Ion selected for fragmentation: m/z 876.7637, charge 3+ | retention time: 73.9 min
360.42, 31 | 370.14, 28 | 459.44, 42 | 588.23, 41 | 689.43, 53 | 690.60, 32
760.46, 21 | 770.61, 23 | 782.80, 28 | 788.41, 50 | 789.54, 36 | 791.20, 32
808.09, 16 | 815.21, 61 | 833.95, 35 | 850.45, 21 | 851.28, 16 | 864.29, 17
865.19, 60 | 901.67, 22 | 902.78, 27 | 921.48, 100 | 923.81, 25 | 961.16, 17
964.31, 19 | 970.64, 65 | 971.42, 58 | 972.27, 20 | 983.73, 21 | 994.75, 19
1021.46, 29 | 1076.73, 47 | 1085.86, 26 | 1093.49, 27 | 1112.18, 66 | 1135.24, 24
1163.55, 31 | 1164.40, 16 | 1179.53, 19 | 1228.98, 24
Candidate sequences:
  GALN(deam)GQGALNSQEEEEVIVTEVGQR, 0.40
  GALNGQGALN(deam)SQEEEEVIVTEVGQR, 0.25
  GALNGQGALNSQ(deam)EEEEVIVTEVGQR, 0.20
  another sequence or form, 0.15
Localization is not certain.
Protein match: A-kinase anchor protein 12 (AKAP12, Q02952)
Protein positions: 86-110
Measured neutral mass: 2627.269 Da
Peak annotations, assuming the first:
  360.42 y3
  459.44 y4
  588.23 y5
  689.43 y6
  788.41 y7
  815.21 b16²⁺
  864.29 b17²⁺
  901.67 y8
  923.81 y16²⁺
  970.64 b19²⁺
  1021.46 b20²⁺
  1076.73 b21-H2O²⁺
  1085.86 b21²⁺
  1135.24 b22²⁺
  1163.55 b23²⁺

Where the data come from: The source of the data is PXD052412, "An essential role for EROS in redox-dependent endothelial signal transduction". The analysed material came from Homo sapiens. The sample: strain: HUVEC; material: cells. Digest: trypsin. Instrument = LTQ Orbitrap Elite; fragmentation = CID. Fragments were measured at unit resolution, so match them within 0.5 m/z.